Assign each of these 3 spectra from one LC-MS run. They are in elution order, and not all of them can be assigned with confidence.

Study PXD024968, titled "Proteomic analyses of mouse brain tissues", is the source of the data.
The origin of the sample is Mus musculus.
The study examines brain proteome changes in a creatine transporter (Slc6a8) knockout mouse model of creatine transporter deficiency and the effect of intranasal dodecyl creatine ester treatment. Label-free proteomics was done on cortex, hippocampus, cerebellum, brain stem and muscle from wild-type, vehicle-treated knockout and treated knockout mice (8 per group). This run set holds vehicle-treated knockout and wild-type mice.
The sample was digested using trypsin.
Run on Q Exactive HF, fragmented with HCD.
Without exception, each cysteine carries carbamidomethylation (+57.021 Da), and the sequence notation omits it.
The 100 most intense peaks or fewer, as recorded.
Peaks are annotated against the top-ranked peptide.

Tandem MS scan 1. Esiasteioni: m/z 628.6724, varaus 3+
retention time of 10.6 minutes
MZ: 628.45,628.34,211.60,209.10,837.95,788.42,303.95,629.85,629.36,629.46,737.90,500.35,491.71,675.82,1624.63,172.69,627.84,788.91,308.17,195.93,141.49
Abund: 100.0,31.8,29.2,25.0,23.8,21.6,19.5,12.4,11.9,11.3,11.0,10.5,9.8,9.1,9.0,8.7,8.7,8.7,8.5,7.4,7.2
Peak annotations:
* 737.90 = y12^2
* 788.42 = y13^2
* 837.95 = y14^2
* 209.10 = b2
* 308.17 = b3
* 628.34 = precursor^3
* 788.91 = y13^2 isotope
ID: AHVTHHSRPEDKVTLR isolated at M+1 (uncertain, 60%)
Observed mass: 1882.995 Da (M+1 peak)

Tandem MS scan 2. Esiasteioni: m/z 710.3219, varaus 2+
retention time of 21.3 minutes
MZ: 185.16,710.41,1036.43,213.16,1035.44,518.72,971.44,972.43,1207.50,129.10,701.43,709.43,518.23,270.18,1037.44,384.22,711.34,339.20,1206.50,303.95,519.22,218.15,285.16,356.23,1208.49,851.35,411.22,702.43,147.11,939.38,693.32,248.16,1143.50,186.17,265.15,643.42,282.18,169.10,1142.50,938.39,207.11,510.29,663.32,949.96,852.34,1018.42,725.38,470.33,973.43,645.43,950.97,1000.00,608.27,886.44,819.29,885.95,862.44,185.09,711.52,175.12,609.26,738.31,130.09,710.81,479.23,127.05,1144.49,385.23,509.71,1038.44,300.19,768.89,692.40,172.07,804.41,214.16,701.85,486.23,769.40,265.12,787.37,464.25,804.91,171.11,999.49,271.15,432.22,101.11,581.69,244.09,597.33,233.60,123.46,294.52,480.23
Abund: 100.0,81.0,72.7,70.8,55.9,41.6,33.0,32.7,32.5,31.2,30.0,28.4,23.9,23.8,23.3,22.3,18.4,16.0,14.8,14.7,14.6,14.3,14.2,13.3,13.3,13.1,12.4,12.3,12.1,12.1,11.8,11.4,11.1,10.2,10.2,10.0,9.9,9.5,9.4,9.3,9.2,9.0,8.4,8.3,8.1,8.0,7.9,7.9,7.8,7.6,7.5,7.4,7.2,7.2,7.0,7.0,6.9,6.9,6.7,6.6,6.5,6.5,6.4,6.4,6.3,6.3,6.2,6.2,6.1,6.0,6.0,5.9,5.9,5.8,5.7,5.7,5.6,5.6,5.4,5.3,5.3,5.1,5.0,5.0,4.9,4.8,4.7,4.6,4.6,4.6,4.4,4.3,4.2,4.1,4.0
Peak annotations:
* 147.11 = y1
* 218.15 = y2
* 479.23 = y4
* 608.27 = y5
* 852.34 = y7
* 939.38 = y8
* 1036.43 = y9
* 518.72 = y9^2
* 1207.50 = y11
* 213.16 = b2
* 270.18 = b3
* 384.22 = b4
* 129.10 = y1-18
* 130.09 = y1-17
* 972.43 = y9-64
* 1018.42 = y9-18
* 509.71 = y9-18^2
* 1143.50 = y11-64
* 464.25 = b5-17
* 185.16 = a2
* 356.23 = a4
* 171.11 = internal LG
* 172.07 = internal GN
* 185.09 = internal PS
* 285.16 = internal LGN
* 101.11 = Imm-K
* 186.17 = a2 isotope
* 214.16 = b2 isotope
* 480.23 = y4 isotope
* 519.22 = y9^2 isotope
* 973.43 = y9-64 isotope
* 1037.44 = y9 isotope
* 1038.44 = y9 2nd isotope
* 1144.49 = y11-64 isotope
* 1208.49 = y11 isotope
ID: VLGNPSN[+0.9840]EEM[+15.9949]NAK (uncertain, 55%) / VLGNPSNEEM[+15.9949]N[+0.9840]AK (outside chance, 25%)
The doubt is over which residue is modified.
Observed mass: 1418.629 Da

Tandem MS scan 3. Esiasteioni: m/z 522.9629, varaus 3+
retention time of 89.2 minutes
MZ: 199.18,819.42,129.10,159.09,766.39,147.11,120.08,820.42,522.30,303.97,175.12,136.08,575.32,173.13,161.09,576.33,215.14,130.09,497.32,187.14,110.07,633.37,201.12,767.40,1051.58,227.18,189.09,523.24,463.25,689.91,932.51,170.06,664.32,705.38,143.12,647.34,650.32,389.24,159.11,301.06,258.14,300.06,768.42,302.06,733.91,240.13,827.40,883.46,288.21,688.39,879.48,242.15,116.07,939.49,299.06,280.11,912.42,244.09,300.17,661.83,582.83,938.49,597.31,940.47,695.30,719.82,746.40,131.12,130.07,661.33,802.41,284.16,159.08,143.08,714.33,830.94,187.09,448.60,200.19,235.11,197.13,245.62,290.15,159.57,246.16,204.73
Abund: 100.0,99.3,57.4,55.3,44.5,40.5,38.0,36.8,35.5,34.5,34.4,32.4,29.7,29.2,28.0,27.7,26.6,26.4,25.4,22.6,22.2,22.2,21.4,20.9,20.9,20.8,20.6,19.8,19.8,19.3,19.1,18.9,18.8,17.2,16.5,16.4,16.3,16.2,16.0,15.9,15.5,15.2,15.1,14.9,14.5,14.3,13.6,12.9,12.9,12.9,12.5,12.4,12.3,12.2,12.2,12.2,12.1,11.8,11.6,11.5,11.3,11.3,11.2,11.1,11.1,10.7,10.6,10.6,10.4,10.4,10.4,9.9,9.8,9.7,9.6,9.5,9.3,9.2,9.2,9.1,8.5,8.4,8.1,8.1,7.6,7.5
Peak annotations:
* 147.11 = y1
* 389.24 = y3
* 575.32 = y4
* 688.39 = y5
* 938.49 = y7
* 1051.58 = y8
* 582.83 = y9^2
* 633.37 = y10^2
* 689.91 = y11^2
* 189.09 = b2
* 766.39 = b7
* 879.48 = b8
* 129.10 = y1-18
* 130.09 = y1-17
* 258.14 = y2-18
* 130.07 = y2-17^2
* 284.16 = b3-18
* 161.09 = a2
* 159.09 = Imm-W
* 767.40 = b7 isotope
* 939.49 = y7 isotope
ID: TSLTLLDLIWLEK plus a sodium ion in place of a proton (+21.982 Da), site not determined (probable, 90%)
Observed mass: 1565.867 Da